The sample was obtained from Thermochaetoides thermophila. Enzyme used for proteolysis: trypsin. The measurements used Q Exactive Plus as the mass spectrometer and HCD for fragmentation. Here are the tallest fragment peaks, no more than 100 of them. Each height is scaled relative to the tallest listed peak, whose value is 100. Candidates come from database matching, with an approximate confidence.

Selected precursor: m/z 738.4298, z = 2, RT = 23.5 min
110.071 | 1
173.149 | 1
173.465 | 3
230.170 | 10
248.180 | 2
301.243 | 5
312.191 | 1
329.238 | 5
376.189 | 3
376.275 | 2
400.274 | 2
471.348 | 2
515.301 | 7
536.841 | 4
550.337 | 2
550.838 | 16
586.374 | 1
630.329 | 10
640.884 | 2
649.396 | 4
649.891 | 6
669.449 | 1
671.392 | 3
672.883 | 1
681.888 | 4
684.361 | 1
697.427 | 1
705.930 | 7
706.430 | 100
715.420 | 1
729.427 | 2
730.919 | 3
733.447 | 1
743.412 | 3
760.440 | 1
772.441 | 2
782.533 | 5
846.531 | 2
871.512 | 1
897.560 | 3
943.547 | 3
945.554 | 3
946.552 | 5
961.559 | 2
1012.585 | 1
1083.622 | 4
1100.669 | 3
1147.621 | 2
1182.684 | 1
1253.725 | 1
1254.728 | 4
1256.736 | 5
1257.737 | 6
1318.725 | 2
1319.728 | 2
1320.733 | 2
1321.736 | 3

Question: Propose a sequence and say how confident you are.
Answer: (tmt)-VADDLK(tmt)PM(ox)L
Match probability: 99%

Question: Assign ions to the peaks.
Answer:
376.189	y3 +PM(ox)L
733.447	y4 +K(tmt)
846.531	y5 +L
961.559	y6 +D
1147.621	y8 +AD
329.238	b1 +(tmt)-V
400.274	b2 +A
515.301	b3 +D
630.329	b4 +D
743.412	b5 +L
1100.669	b6 +K(tmt)
550.838	b6²⁺
672.883	b8²⁺ +PM(ox)
312.191	y3-CH4SO
669.449	y4-CH4SO
782.533	y5-CH4SO
897.560	y6-CH4SO
943.547	y6-H2O
1012.585	y7-CH4SO
1083.622	y8-CH4SO
301.243	a1
715.420	a5
706.430	p-CH4SO²⁺
729.427	p-H2O²⁺
586.374	internal DLK(tmt)
230.170	tag ion

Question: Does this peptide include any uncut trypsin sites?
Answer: None present.

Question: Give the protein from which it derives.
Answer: Succinyl-CoA:3-ketoacid-coenzyme A transferase (CTHT_0017510, G0S2K1, Chaetomium thermophilum), residues 515 to 523.

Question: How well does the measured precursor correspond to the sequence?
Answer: The m/z should be 738.4308 in theory, so the error is -1.4 ppm.